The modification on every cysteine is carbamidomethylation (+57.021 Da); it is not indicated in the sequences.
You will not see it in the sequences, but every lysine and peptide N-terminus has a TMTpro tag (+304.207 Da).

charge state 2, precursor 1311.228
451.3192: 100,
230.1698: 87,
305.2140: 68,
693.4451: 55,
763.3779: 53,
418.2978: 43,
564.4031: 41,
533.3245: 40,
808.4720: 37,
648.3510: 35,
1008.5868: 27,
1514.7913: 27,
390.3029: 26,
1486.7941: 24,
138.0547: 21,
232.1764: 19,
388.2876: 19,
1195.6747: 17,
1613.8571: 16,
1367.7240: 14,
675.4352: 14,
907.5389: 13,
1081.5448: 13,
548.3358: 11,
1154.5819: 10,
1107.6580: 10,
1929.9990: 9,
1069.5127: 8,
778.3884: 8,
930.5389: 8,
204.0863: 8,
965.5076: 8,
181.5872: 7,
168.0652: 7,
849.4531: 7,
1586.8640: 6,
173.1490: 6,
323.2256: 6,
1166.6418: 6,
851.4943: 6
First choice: IDDDKDGFVTVDELK [very high]
Monoisotopic mass: 2620.4417 Da | Explained intensity: 73% | Bond coverage: 13 of 14 | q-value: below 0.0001 | From protein: Calumenin (Calu, O35887) | Protein's organism: Mus musculus | Precursor neutral mass: 2620.441 Da
Peak identities:
451.3192  y_1
305.2140  cleaved tag
693.4451  y_3
763.3779  b_4
418.2978  b_1
564.4031  y_2
533.3245  b_2
808.4720  y_4
648.3510  b_3
1008.5868  y_6
1514.7913  b_8
390.3029  a_1
1486.7941  a_8
1195.6747  b_5
1613.8571  b_9
1367.7240  b_7
675.4352  y_3-18
907.5389  y_5
548.3358  int DK
1107.6580  y_7
778.3884  int DDDK
849.4531  b_10-17^2

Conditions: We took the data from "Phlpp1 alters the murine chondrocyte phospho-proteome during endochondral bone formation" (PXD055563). The sample material stems from Mus musculus. Recorded for this sample: material: chondrocytes; extract: total protein (unenriched); fraction: 09. Peptides were generated by digestion with trypsin. Analysis was carried out on Orbitrap Fusion Lumos.